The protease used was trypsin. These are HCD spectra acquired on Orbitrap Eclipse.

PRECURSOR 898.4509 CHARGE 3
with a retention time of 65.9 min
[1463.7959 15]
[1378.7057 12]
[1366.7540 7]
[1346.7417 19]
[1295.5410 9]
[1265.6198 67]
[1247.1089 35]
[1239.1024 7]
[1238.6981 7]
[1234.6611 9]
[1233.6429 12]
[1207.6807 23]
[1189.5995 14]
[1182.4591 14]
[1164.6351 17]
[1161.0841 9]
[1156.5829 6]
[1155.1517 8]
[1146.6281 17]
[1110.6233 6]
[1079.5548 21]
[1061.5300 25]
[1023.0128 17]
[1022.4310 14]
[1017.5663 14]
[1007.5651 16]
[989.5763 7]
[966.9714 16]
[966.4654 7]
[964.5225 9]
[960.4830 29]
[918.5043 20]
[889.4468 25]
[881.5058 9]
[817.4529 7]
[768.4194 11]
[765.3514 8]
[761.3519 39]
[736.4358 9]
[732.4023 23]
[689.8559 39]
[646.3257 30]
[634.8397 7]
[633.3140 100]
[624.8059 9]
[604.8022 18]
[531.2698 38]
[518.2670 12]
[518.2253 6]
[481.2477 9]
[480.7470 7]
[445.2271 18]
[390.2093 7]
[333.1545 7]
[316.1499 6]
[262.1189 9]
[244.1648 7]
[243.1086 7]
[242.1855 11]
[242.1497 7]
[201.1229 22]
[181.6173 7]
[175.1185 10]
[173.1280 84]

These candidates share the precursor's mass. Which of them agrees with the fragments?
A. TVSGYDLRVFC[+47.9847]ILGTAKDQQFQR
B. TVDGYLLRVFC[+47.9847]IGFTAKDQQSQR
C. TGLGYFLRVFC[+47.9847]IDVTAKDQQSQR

The answer is B. For the b and y ions, the match counts are 3 for A, 28 for B and 12 for C.

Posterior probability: 0.90
Labelled peaks:
  633.3140 y11++
  173.1280 a2
  1265.6198 y11
  689.8559 y12++
  761.3519 y6
  531.2698 y9++
  1247.1089 y21++
  646.3257 y5
  960.4830 y8
  889.4468 y7
  1061.5300 y9
  201.1229 b2
  1079.5548 y18++
  918.5043 b8
  604.8022 y10++
  445.2271 y7++
  1164.6351 b10
  1023.0128 y17++
  1146.6281 b10-H2O
  966.9714 y16++ isotope
  1189.5995 y20++
  1017.5663 b9
  518.2670 y4
  1378.7057 y12
  175.1185 y1
  1161.0841 y19++
  624.8059 y11-NH3++
  481.2477 y8++ isotope
  765.3514 y13++
  989.5763 a9
  480.7470 y8++
  966.4654 y16++
  390.2093 y3
  518.2253 b5-H2O
  316.1499 b3